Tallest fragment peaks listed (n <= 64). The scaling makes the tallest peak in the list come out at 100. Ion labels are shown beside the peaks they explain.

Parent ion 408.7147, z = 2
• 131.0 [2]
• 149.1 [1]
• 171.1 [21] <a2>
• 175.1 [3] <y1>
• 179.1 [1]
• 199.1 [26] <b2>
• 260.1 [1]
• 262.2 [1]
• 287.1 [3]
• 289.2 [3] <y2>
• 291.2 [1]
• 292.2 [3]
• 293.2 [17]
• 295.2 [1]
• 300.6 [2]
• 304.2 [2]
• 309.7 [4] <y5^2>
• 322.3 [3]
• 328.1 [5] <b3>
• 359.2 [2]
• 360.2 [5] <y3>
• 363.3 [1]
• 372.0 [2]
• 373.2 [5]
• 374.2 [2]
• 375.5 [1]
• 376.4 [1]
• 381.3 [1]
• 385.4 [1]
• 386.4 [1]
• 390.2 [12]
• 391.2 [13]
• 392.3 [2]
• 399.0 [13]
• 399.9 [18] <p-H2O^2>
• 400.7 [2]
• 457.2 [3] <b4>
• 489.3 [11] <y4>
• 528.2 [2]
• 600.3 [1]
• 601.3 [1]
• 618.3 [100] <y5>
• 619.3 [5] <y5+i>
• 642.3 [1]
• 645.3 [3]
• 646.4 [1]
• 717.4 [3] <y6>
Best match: VVEEANR
Match confidence: 0.99
Elemental formula: C33H57N11O13
Theoretical neutral mass: 815.4137 Da
Mass error: +1.4 ppm
Intensity explained: 66%
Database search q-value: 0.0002
Protein match: Transcriptional regulator, LacI family (CD630_07760, Q189W9)
Location: 36-42
Protein's organism: Clostridioides difficile
Stretches of unproven order: none

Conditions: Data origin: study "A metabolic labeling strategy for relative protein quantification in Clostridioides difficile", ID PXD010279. Sample from Clostridioides difficile 630. Sample details: strain: 630Δerm; material: cells; extract: cytosolic protein fraction; medium: brain heart infusion (BHI) complex medium; time: late exponential phase; internal standard: 15N-labelled cells grown on 15N-CDCM. Cleavage enzyme: trypsin. Instrument: LTQ Orbitrap Velos (fragmentation by CID). Expect fragment mass errors of up to 0.5 m/z.